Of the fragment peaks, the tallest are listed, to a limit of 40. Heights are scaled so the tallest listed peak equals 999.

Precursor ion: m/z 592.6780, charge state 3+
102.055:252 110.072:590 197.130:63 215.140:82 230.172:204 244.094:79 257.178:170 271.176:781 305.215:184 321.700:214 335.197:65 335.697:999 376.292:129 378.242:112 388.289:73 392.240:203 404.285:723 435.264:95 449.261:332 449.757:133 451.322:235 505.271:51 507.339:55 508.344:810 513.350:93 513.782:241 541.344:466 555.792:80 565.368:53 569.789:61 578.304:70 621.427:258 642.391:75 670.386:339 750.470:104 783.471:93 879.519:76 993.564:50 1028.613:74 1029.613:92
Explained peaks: 102.06 -> imm(E); 110.07 -> imm(H); 244.09 -> internal NE; 271.18 -> b2++; 305.22 -> intact tag; 335.70 -> b3++; 376.29 -> a1; 392.24 -> b4++; 404.29 -> b1; 449.26 -> b5++; 451.32 -> y1; 505.27 -> b6-NH3++; 508.34 -> y2; 513.35 -> a2; 513.78 -> b6++; 541.34 -> b2; 569.79 -> b7-NH3++; 578.30 -> b7++; 621.43 -> y3; 642.39 -> a3; 670.39 -> b3; 750.47 -> y4; 783.47 -> b4; 879.52 -> y5; 993.56 -> y6
Possible peptides:
  (+304.21)-VHELNEEIGK(+304.21) | 99%
PTMs: a TMTpro tag on the N-terminus and a TMTpro tag on K10 | Formula: C66[13C]14H132N16[15N]4O24 | Theoretical neutral mass: 1775.0074 Da | Precursor mass error: +2.7 ppm | Bond coverage: 9 of 9 | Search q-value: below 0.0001 | Observed mass: 1775.012 Da | Order not fixed by the main ion series: none

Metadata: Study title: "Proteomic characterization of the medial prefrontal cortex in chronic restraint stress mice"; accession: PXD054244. This one is from Mus musculus. Recorded for this sample: material: medial prefrontal cortex. The proteins were cleaved with trypsin. Source instrument: Orbitrap Fusion Lumos.